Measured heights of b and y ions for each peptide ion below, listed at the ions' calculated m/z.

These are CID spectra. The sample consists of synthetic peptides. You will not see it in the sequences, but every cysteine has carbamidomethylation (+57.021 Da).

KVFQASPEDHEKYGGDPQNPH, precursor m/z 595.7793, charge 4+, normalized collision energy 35
184.090 6 y3^2+
188.123 4 b3^2+
228.171 64 b2
248.119 5 y4^2+
252.152 10 b4^2+
253.130 268 y2
287.671 10 b5^2+
296.646 429 y5^2+
331.187 57 b6^2+
354.159 23 y6^2+
367.172 195 y3
375.239 82 b3
380.521 9 b10^3+
411.180 10 y8^2+
444.235 19 b8^2+
460.209 389 y12^3+
466.233 6 b12^3+
492.712 104 y9^2+
495.231 63 y4
498.552 439 y13^3+
503.298 55 b4
520.588 27 b13^3+
539.595 102 b14^3+
541.566 10 y14^3+
556.760 123 y10^2+
558.602 126 b15^3+
570.278 117 b10^2+
573.917 819 y15^3+
574.335 819 b5
602.927 7 y16^3+
621.281 173 y11^2+
626.607 236 y17^3+
629.295 99 b17^3+
634.799 165 b11^2+
661.367 175 b6
669.293 117 y18^3+
671.982 118 b18^3+
689.810 250 y12^2+
698.846 265 b12^2+
707.311 189 y6
742.347 136 b20^3+
747.324 179 y13^2+
751.338 999 y20^3+
758.420 142 b7
764.332 55 y7
780.378 53 b13^2+
808.889 85 b14^2+
811.845 66 y14^2+
821.354 120 y8
837.400 87 b15^2+
860.372 617 y15^2+
887.462 231 b8
894.913 634 b16^2+
903.888 320 y16^2+
939.406 626 y17^2+
943.439 80 b17^2+
984.417 80 y9
1002.489 151 b9
1003.435 146 y18^2+
1064.490 29 b19^2+
1076.970 6 y19^2+
1112.512 22 y10
1139.548 3 b10
1241.555 9 y11
1268.591 29 b11
1378.613 9 y12
1396.686 3 b12
1719.736 4 y15
1788.819 2 b16

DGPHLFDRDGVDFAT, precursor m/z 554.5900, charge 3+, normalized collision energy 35
173.056 12 b2
191.103 5 y2
204.087 1 b4^2+
270.108 1 b3
334.164 2 b6^2+
338.171 1 y3
391.677 1 b7^2+
407.167 6 b4
453.198 5 y4
469.728 15 b8^2+
520.251 9 b5
527.241 96 b9^2+
552.266 1 y5
555.752 1 b10^2+
605.286 37 b11^2+
609.288 2 y6
662.799 196 b12^2+
667.320 6 b6
724.315 5 y7
736.334 190 b13^2+
771.852 999 b14^2+
773.868 11 y14^2+
782.347 15 b7
880.416 1 y8
938.448 1 b8
995.443 1 y9
1053.475 1 b9
1110.496 1 b10
1142.511 1 y10

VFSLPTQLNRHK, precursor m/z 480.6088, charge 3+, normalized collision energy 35
147.113 2 y1
247.144 124 b2
284.172 2 y2
334.176 8 b3
334.204 8 y5^2+
398.233 1 y6^2+
440.273 1 y3
447.260 11 b4
448.757 7 y7^2+
497.283 100 y8^2+
553.825 36 y9^2+
554.316 36 y4
597.341 999 y10^2+
645.361 3 b6
647.357 8 b11^2+
670.875 138 y11^2+
795.458 1 y6
896.506 1 y7

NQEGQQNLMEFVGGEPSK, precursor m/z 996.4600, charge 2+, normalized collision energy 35
331.198 368 y3
372.151 67 b3
429.173 18 b4
460.240 42 y4
517.262 94 y5
557.231 63 b5
574.283 999 y6
597.297 8 y11^2+
654.319 13 y12^2+
673.352 345 y7
685.290 113 b6
782.377 70 y14^2+
799.333 71 b7
810.888 10 y15^2+
820.420 548 y8
875.409 220 y16^2+
912.417 155 b8
939.439 152 y17^2+
949.463 525 y9
1043.458 111 b9
1080.503 547 y10
1172.500 189 b10
1193.587 203 y11
1307.630 406 y12
1319.568 86 b11
1418.637 398 b12
1435.689 255 y13
1475.658 59 b13
1532.680 28 b14
1563.747 63 y14
1620.769 282 y15
1661.722 349 b15
1749.811 135 y16
1758.775 2 b16
1845.807 23 b17

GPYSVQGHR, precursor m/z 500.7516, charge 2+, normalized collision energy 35
155.081 107 b2
175.119 245 y1
249.133 13 y4^2+
298.667 17 y5^2+
312.178 138 y2
318.145 146 b3
342.183 61 y6^2+
369.199 748 y3
405.177 141 b4
423.714 317 y7^2+
472.241 243 y8^2+
497.258 72 y4
504.245 21 b5
596.326 512 y5
632.304 105 b6
683.358 999 y6
689.325 25 b7
826.384 227 b8
846.422 315 y7